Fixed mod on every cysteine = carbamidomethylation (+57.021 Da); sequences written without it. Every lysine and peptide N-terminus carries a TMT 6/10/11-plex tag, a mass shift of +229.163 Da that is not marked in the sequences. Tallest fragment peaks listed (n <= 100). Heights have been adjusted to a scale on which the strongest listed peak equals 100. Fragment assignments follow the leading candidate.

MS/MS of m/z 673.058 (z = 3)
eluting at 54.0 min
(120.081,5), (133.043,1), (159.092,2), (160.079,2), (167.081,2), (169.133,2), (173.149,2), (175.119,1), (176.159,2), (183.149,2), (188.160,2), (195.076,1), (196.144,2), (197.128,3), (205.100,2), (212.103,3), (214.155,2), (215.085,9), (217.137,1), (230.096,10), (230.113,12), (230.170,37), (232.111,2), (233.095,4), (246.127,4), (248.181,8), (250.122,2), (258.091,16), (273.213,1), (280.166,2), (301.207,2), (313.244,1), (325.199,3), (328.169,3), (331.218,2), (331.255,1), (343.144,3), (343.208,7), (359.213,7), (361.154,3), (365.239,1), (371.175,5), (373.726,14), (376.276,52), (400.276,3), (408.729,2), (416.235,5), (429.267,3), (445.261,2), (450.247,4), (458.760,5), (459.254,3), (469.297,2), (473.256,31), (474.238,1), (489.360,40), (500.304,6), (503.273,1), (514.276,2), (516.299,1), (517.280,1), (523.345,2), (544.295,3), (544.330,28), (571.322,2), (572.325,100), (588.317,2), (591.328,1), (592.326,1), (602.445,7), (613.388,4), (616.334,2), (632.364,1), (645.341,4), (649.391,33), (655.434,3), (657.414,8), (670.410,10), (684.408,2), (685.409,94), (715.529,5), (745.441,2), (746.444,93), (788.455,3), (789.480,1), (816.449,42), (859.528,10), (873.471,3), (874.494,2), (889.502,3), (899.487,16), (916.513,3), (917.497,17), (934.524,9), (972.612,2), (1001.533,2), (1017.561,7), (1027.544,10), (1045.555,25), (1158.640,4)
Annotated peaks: 133.043: immonium C(cam) | 205.100: MT-28 internal | 212.103: TQ-18 internal | 215.085: MT-18 internal | 230.096: PC-28 internal | 230.113: TQ internal | 230.170: cleaved tag | 233.095: MT internal | 258.091: PC internal | 325.199: y3^2+ | 331.218: a1 | 343.144: MTQ-18 internal | 359.213: b1 | 361.154: MTQ internal | 371.175: LPC internal | 373.726: y4^2+ | 376.276: y1 | 445.261: a2 | 473.256: b2 | 474.238: IMTQ internal | 489.360: y2 | 544.330: a3 | 572.325: b3 | 632.364: y3-17 | 649.391: y3 | 657.414: a4 | 685.409: b4 | 746.444: y4 | 788.455: a5 | 816.449: b5 | 859.528: y5 | 889.502: a6 | 899.487: b6-18 | 917.497: b6 | 972.612: y6 | 1017.561: a7 | 1027.544: b7-18 | 1045.555: b7 | 1158.640: b8
Candidate: ENVIMTQILPCIK
Chance of being right: 0.99
PTMs: only the fixed ones
Formula: C84[13C]8H159N19[15N]2O24S2
Bonds covered: 12 of 12
Taxon: Rattus norvegicus
Precursor neutral mass: 2016.152 Da
Apparently also in the isolation window: AGAALGFGTDNVILIK (3+, m/z 673.41): 429.267: b3 | 500.304: b4 | 602.445: y3 | 613.388: b5 | 670.410: b6 | 715.529: y4 | 874.494: b8

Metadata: The origin of the sample is Rattus norvegicus. Sample details: material: whole brain. Protease: trypsin. MS2 spectra: HCD, acquired on Orbitrap Fusion.